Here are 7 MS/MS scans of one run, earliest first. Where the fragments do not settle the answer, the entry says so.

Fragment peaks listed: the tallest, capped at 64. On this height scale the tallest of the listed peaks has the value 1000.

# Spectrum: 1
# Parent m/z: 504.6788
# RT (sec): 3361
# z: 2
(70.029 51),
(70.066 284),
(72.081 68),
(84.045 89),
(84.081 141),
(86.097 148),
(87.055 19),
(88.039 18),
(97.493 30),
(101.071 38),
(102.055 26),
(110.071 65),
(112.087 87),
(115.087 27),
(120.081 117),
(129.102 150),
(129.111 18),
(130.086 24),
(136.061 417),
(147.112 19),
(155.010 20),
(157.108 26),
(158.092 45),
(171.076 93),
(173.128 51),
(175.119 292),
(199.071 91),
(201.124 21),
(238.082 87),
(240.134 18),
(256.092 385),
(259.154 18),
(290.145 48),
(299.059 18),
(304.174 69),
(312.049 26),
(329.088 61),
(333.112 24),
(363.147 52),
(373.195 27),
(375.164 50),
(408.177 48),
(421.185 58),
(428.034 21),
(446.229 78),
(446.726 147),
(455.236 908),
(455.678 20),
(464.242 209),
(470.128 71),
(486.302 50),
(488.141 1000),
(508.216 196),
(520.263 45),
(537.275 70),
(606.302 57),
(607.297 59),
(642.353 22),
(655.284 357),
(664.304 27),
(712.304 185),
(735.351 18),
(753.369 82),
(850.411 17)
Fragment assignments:
- y_1, 175.119
- y_2, 290.145
- y_3, 421.185
- y_4, 508.216
- y_5, 655.284
- y_6, 712.304
- y_1-H2O, 157.108
- y_1-NH3, 158.092
- b_2-H3PO4, 199.071
- b_3-H3PO4, 256.092
- immonium E-H2O, 84.045
- immonium D, 88.039
- immonium E, 102.055
- immonium R-NH3, 112.087
- immonium F, 120.081
ID: S(ph)EGFSMDR
Certainty: firm, 99%
Calculated monoisotopic mass: 1007.3420 Da | Error: +1.1 ppm | Explained intensity: 28%

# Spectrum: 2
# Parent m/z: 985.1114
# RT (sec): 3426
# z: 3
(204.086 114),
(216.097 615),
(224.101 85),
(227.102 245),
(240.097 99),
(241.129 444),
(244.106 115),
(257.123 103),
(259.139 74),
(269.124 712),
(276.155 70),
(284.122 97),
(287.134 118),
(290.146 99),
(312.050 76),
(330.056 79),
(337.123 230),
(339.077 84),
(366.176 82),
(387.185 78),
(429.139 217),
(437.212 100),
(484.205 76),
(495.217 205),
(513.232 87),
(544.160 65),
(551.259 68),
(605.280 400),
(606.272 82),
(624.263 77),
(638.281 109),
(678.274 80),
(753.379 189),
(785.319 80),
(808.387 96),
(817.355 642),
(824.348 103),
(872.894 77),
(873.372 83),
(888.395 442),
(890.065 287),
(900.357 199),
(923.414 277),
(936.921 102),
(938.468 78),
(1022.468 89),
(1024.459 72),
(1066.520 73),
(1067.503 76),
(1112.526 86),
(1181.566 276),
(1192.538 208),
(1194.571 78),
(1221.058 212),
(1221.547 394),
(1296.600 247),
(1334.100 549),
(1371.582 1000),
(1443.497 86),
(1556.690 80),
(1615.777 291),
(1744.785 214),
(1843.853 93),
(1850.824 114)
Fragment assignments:
- y_2, 276.155
- y_5, 605.280
- y_7, 817.355
- y_8, 888.395
- y_12, 1371.582
- y_14, 1556.690
- y_16, 1744.785
- y_16++, 872.894
- y_17, 1843.853
- y_19++, 1022.468
- y_22++, 1192.538
- y_23++, 1221.058
- y_25++, 1334.100
- b_3, 216.097
- b_4, 287.134
- b_6, 513.232
- y_3-H2O, 387.185
- b_4-H2O, 269.124
- b_5-H2O, 366.176
- b_6-H2O, 495.217
- b_21-H2O++, 1024.459
- a_4, 259.139
- int(PE), 227.102
- int(PEG), 284.122
- int(PEQE), 484.205
- int(PEGPNE), 624.263
ID: GGTAPEGPNEAEVTSGKPEQEAPDAEEEK
Certainty: good, 90%
Calculated monoisotopic mass: 2952.3108 Da | Error: +0.5 ppm | Explained intensity: 55%

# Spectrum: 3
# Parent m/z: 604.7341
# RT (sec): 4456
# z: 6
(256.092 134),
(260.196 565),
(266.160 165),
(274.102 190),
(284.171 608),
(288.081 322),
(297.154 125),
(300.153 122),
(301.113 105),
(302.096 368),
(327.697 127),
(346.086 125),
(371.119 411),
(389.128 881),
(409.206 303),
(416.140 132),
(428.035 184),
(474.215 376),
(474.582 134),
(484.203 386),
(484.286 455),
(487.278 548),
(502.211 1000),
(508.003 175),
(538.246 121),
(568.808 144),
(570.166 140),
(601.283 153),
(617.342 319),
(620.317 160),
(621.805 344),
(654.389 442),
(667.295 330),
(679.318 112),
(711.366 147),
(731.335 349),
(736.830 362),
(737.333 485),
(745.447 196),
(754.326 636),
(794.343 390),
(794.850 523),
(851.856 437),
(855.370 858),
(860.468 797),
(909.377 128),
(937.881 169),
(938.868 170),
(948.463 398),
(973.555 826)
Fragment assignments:
- y_2, 284.171
- y_4, 484.286
- y_6, 654.389
- y_6++, 327.697
- y_11++, 621.805
- y_12++, 679.318
- y_13++, 736.830
- y_14++, 794.343
- y_15++, 851.856
- y_16++, 909.377
- y_17++, 937.881
- b_3, 274.102
- b_4, 389.128
- b_5, 502.211
- b_6, 601.283
- y_2-H2O, 266.160
- b_3-H2O, 256.092
- b_4-H2O, 371.119
- b_5-H2O, 484.203
- b_9-H2O, 754.326
- a_5, 474.215
- int(DGD), 288.081
- int(ADL), 300.153
- int(GGGE), 301.113
- int(DAD), 302.096
- int(DDD), 346.086
- y_13++ isotope, 737.333
- y_14++ isotope, 794.850
ID: SDADLVGGGEDGDTDDDDGDDDDDDRDSDGLSIHK
Certainty: good, 90%
Calculated monoisotopic mass: 3622.3695 Da | Error: -2.4 ppm | Explained intensity: 58%

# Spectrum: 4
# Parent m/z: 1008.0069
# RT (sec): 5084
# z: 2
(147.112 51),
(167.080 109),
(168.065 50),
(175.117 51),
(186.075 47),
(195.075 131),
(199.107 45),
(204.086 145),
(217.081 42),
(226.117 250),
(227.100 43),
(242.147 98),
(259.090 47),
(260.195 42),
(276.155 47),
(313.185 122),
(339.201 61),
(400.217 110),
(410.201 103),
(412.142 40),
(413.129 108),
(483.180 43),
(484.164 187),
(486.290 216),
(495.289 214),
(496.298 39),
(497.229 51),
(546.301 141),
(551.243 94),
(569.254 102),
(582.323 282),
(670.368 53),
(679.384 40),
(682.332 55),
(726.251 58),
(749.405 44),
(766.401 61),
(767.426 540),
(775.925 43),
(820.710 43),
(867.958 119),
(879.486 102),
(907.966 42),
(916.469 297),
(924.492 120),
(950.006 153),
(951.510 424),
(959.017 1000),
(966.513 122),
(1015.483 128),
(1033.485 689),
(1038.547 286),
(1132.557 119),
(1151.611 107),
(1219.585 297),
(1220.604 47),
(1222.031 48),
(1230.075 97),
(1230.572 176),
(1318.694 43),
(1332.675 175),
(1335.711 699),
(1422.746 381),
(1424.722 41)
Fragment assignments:
- y_1, 147.112
- y_2, 276.155
- y_4, 486.290
- y_6, 670.368
- y_7, 767.426
- y_9, 951.510
- y_10, 1038.547
- y_11, 1151.611
- y_13, 1335.711
- y_14, 1422.746
- y_15++, 775.925
- y_17++, 867.958
- y_7-H2O, 749.405
- y_13-NH3, 1318.694
- b_5-H3PO4, 495.289
- b_6-H3PO4, 582.323
- b_7-H3PO4, 679.384
- b_8-H3PO4, 766.401
- b_9-H3PO4, 879.486
- b_10-H3PO4, 966.513
- b_12-H2O, 1230.572
- p-H3PO4++, 959.017
- int(PSK), 313.185
- int(PSKS), 400.217
ID: LS(ph)PSKSPSLSPSPPSPLEK
Certainty: good, 95%
Calculated monoisotopic mass: 2014.0024 Da | Error: -1.6 ppm | Explained intensity: 54%

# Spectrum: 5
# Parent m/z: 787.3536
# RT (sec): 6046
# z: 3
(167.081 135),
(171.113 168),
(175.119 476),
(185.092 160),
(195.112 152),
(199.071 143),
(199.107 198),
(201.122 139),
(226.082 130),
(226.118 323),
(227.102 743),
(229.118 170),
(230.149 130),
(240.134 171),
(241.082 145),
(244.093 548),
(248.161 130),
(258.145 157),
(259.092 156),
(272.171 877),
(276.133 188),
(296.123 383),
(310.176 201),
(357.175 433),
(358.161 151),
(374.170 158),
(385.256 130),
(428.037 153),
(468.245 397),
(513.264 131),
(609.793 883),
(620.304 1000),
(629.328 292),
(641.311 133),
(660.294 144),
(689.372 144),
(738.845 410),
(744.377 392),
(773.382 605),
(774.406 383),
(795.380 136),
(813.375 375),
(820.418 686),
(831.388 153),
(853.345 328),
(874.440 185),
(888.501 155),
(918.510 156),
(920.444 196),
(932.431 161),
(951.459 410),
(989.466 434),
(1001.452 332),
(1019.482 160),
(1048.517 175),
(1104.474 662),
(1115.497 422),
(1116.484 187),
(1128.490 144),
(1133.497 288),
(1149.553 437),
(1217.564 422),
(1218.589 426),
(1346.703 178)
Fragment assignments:
- y_1, 175.119
- y_2, 272.171
- y_3, 385.256
- y_5, 629.328
- y_7, 831.388
- y_8, 932.431
- y_19++, 1116.484
- b_6, 660.294
- b_7, 773.382
- b_8, 920.444
- b_9, 1048.517
- y_7-H2O, 813.375
- y_9-H3PO4, 1001.452
- y_10-H3PO4, 1115.497
- b_2-NH3, 240.134
- int(DEI), 358.161
ID: KQSSNDLFQVNS(ph)TSDDEIPR
Certainty: good, 85%
Runners-up: KQSSNDLFQVNSTS(ph)DDEIPR (speculative, 10%)
The site of the modification is ambiguous.
Calculated monoisotopic mass: 2359.0329 Da | Error: +2.6 ppm | Explained intensity: 25%

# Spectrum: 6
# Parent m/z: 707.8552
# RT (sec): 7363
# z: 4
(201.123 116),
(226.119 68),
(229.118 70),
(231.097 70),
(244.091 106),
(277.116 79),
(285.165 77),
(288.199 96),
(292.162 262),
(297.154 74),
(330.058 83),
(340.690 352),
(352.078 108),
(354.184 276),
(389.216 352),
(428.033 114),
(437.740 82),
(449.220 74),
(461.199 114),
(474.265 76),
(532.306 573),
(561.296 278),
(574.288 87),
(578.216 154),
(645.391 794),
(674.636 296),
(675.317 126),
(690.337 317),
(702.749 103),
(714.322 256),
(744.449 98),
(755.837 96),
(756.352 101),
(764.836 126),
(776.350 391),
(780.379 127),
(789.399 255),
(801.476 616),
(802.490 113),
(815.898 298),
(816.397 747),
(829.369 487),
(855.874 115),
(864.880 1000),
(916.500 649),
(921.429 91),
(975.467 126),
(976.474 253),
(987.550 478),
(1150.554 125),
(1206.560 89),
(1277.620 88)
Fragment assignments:
- y_5, 532.306
- y_6, 645.391
- y_7, 744.449
- y_8, 801.476
- y_9, 916.500
- y_10, 987.550
- b_2, 285.165
- b_6, 776.350
- b_13++, 714.322
- b_14++, 764.836
- b_15++, 829.369
- b_16++, 864.880
- b_17++, 921.429
- b_3-H3PO4, 354.184
- b_4-H3PO4++, 226.119
- b_14-H2O++, 755.837
- b_15-H3PO4++, 780.379
- b_16-H3PO4++, 815.898
- b_16-H2O++, 855.874
- int(LS), 201.123
- int(TE), 231.097
- int(ADG), 244.091
ID: RQS(ph)PARPPGPSTDTEALADGVLSQAVK
Certainty: good, 95%
Calculated monoisotopic mass: 2827.3866 Da | Error: +1.8 ppm | Explained intensity: 57%

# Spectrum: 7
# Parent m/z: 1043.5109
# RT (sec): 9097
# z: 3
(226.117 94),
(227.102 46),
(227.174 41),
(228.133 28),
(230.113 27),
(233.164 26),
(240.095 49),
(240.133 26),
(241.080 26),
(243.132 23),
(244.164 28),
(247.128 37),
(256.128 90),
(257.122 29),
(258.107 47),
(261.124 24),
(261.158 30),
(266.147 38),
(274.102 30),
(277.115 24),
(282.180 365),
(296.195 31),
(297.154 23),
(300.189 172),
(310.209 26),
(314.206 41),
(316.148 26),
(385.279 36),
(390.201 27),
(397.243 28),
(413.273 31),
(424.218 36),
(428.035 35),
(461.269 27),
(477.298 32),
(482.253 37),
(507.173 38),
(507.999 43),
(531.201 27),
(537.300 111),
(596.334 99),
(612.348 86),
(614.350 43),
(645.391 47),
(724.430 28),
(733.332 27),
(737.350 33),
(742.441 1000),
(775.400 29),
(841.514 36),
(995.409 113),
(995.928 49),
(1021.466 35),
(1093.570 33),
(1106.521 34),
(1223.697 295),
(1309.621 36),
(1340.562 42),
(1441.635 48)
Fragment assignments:
- y_4, 477.298
- y_6, 645.391
- y_7, 742.441
- y_8, 841.514
- y_12, 1223.697
- y_12++, 612.348
- b_3, 300.189
- b_4, 413.273
- y_7-H2O, 724.430
- y_26-H3PO4++, 1309.621
- b_3-H2O, 282.180
- a_4, 385.279
- int(LL), 227.174
- int(LF-CO), 233.164
- int(LF), 261.158
- int(PPA), 266.147
- int(FE), 277.115
- int(SLL-H2O), 296.195
- int(SLL), 314.206
- int(LFE), 390.201
- int(SLLF), 461.269
- int(FEDD), 507.173
- int(PPATTK), 596.334
ID: VSLLFEDDVDSGGSLFGS(ph)PPTSVPPATTKK
Certainty: tentative, 50%
Runners-up: VSLLFEDDVDSGGS(ph)LFGSPPTSVPPATTKK (speculative, 5%)
The site of the modification is ambiguous.

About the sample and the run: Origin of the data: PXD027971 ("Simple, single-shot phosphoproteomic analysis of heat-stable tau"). The study's record names Macaca mulatta and Rattus norvegicus. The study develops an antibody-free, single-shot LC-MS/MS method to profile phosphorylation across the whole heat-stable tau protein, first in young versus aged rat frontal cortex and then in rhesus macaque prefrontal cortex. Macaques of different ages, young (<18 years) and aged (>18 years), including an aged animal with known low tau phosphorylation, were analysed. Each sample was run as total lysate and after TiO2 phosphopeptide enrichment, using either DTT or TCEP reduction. Sample details: material: dorsolateral prefrontal cortex; time: 7 years of age; age group: young; extract: heat-stable fraction, TiO2 phosphopeptide enrichment. enzyme=trypsin. Tandem mass spectra were obtained on Q Exactive.